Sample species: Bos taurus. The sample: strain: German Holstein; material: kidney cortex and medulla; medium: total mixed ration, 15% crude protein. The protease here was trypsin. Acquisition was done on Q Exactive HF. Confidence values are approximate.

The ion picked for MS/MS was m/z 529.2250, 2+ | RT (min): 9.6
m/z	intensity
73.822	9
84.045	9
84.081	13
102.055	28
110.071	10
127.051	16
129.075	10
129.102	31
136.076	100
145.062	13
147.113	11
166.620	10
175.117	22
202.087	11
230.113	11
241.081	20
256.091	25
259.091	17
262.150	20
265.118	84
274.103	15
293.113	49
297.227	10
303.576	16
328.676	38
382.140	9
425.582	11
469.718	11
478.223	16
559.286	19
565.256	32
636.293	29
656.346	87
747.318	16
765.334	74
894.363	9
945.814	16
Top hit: YEEASSESR (almost certain, 99%)
Elemental formula: C42H64N12O20 | Backbone bonds with an ion: 6 of 8 | Taxon: Bos taurus | Neutral mass: 1056.435 Da | Residues the ladder does not order: Y1-E2, S6-E7
Matched peaks: 136.076 imm Y; 265.118 a2; 765.334 y7; 293.113 b2; 565.256 y5; 636.293 y6; 102.055 imm E; 175.117 y1; 262.150 y2; 241.081 internal-EE-H2O; 259.091 internal-EE; 747.318 y7-H2O; 478.223 y4; 84.045 imm E-H2O